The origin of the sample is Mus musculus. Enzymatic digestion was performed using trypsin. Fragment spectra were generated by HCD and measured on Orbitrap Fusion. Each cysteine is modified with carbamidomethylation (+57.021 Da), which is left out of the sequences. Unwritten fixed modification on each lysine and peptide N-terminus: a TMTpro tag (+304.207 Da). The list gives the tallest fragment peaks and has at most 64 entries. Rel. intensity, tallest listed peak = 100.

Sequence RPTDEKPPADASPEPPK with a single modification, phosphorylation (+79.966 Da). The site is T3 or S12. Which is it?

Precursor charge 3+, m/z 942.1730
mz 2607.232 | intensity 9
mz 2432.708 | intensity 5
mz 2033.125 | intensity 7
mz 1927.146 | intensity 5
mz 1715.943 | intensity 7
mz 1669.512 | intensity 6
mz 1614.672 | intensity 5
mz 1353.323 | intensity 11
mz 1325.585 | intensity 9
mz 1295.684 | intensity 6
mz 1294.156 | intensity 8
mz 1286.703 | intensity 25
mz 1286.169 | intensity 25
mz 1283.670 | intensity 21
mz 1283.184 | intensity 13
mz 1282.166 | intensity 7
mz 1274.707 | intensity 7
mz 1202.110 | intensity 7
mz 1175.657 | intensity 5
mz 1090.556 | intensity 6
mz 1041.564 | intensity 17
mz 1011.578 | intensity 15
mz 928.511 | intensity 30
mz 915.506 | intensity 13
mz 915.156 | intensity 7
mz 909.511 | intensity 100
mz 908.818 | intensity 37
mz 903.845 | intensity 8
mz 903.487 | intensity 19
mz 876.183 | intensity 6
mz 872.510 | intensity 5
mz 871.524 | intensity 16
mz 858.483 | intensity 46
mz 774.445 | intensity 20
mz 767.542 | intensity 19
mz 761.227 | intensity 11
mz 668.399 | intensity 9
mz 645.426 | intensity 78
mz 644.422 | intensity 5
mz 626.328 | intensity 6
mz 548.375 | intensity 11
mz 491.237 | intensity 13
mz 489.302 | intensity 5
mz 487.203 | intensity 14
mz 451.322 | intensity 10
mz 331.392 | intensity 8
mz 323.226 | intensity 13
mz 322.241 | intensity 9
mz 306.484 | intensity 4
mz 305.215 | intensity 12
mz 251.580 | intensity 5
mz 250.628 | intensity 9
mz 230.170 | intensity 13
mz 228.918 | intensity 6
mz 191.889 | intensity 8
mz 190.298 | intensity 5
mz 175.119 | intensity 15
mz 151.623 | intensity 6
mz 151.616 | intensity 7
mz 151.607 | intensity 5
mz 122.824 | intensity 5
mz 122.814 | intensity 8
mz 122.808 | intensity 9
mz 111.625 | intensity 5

site: S12 | peptide: RPTDEKPPADAS(ph)PEPPK. Take b4 at 774.445, b10 2+ at 858.483 and b5 at 903.487: this evidence fits S12 and not T3.

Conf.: 99%
Ion assignments: cleaved tag 305.22, y1 451.32, y2 548.38, y3 645.43, b6 2+ 668.40, b4 774.45, b10 2+ 858.48, y5 871.52, b5 903.49, prec-H3PO4 3+ 909.51, b12-H3PO4 2+ 928.51, y7-H3PO4 1011.58, b14-H3PO4 2+ 1041.56, b14 2+ 1090.56